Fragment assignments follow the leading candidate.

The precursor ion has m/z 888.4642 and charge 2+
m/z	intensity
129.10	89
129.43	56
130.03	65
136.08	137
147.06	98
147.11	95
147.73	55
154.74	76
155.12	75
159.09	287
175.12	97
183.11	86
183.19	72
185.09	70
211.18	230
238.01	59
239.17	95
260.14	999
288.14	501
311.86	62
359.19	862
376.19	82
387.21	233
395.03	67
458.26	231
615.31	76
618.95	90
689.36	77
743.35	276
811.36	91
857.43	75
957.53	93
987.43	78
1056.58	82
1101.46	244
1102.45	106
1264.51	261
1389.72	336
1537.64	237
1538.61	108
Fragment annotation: y1+ (147.11), y3+ (359.19), y4+ (458.26), y9+ (957.53), y10+ (1056.58), y13+ (1389.72), b2+ (288.14), b3+ (387.21), y1-H2O+ (129.10), a1+ (147.06), a2+ (260.14)
Likeliest peptide: C(pam)LVGEFVSDALLVPDK (0.90)
Modifications: propionamide on C1
Calculated mass: 1774.9175 Da
Precursor error: -2.1 ppm
Share of listed intensity explained: 52%
Protein's organism: Homo sapiens

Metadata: Sample organism: Homo sapiens. Pathological Tau was isolated from post-mortem brain tissue of people with different tauopathies to find disease-specific molecular features. This subset compares progressive supranuclear palsy, corticobasal degeneration and Pick's disease in one brain region (Brodmann area 39). Experimental condition: material: brain tissue, Brodmann area 39; extract: sarkosyl-insoluble fraction; clinical group: progressive supranuclear palsy. Digested with trypsin. For these measurements the instrument was Q Exactive HF and fragmentation was done by HCD.